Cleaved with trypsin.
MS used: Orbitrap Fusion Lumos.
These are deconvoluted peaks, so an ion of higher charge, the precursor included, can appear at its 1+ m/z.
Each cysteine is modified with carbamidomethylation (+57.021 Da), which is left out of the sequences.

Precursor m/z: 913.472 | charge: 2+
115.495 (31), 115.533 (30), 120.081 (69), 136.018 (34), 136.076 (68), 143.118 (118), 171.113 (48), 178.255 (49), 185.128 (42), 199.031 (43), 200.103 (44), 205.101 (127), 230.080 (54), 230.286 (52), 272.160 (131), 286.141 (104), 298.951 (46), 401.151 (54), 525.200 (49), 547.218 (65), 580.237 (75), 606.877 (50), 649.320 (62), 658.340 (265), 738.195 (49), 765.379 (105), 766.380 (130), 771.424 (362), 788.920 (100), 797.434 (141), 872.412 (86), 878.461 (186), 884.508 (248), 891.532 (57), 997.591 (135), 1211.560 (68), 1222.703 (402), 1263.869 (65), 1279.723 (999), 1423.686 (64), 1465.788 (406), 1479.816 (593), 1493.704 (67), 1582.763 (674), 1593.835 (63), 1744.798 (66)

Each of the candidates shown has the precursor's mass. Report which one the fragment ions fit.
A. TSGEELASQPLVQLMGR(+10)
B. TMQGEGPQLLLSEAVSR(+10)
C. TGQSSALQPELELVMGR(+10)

Pick B, TMQGEGPQLLLSEAVSR(+10). The b and y ions that match come to 1 for A, 12 for B and 1 for C.

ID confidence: 0.99
Marked peaks: 1279.723 = y12, 1465.788 = y14, 1222.703 = y11, 771.424 = y7, 658.340 = y6, 884.508 = y8, 797.434 = y15²⁺, 997.591 = y9, 272.160 = y2, 205.101 = a2, 143.118 = internal AV-CO, 788.920 = y15-NH3²⁺, 547.218 = b5, 1593.835 = y15, 401.151 = b4-NH3, 171.113 = internal AV, 185.128 = y1